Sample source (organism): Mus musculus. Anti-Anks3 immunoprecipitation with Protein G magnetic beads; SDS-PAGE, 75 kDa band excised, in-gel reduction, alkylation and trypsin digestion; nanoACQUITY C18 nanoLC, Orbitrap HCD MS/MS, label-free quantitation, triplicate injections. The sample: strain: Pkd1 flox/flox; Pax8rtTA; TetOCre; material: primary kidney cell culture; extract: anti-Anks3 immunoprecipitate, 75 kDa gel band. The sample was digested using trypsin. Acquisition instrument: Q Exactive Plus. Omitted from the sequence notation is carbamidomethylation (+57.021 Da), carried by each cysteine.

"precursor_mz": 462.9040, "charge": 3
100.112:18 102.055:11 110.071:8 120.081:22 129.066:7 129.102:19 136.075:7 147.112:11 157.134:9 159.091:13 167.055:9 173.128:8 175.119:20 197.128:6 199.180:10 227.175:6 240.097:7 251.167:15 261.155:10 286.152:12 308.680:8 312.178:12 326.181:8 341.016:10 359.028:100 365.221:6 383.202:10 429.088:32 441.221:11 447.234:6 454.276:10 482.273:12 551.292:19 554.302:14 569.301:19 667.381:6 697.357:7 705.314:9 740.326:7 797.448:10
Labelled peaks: y1 at 147.112, y2 at 261.155, y3 at 447.234, y5 at 705.314, y9^2+ at 551.292, b2 at 286.152, b3 at 383.202, b4 at 482.273, b5 at 569.301, y1-H2O at 129.102, a4 at 454.276, imm. E at 102.055, imm. W at 159.091
Suggested sequence: REPVSLEEWNK
Confidence: high
Mods: none
Elemental formula: C61H95N17O20
Precursor mass error: -2.7 ppm
Explained intensity: 29%
Source protein: TBC1 domain family member 15 (Tbc1d15, Q9CXF4)
Protein's organism: Mus musculus
Residues the ladder does not order: R1-E2